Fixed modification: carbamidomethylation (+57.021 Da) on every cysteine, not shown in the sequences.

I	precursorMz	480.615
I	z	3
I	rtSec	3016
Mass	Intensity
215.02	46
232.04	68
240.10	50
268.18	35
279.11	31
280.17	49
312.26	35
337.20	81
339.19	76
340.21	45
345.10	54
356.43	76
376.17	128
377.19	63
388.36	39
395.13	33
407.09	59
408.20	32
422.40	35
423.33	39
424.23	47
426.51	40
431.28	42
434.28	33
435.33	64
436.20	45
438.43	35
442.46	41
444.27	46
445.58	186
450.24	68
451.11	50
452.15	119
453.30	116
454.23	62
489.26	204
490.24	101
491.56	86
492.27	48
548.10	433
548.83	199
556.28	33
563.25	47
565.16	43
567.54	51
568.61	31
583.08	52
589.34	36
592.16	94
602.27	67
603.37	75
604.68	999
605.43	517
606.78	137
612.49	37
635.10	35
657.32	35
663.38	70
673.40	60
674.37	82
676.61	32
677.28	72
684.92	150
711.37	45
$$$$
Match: ACLILTTQR[Label:13C(6)]EPK[Label:2H(4)] (confidence 0.99)
PTMs: a heavy SILAC label on R9 and a SILAC label on K12
Monoisotopic mass: 1438.8211 Da
Explained intensity: 30%
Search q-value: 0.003
Protein match: Serine/threonine-protein kinase mTOR (MTOR, P42345)
Residues: 215-226
Organism: Homo sapiens
Peak assignments:
| m/z | ion |
|---|---|
| 604.68 | y10 2+ |
| 548.10 | y9 2+ |
| 684.92 | y11 2+ |
| 491.56 | y8 2+ |
| 232.04 | b2 |
| 345.10 | b3 |

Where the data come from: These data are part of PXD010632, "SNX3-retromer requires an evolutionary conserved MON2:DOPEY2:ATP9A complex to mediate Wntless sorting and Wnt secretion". The analysed material came from Homo sapiens. Sample conditions: strain: RPE-1; material: cell lysate; extract: GFP nanotrap immunoprecipitation; silac channels: GFP (light), GFP-SNX3 (medium), GFP-SNX12 (heavy). The proteins were cleaved with trypsin. Run on LTQ Orbitrap Velos, fragmented with CID. Low-resolution MS/MS; allow 0.5 m/z on fragment masses.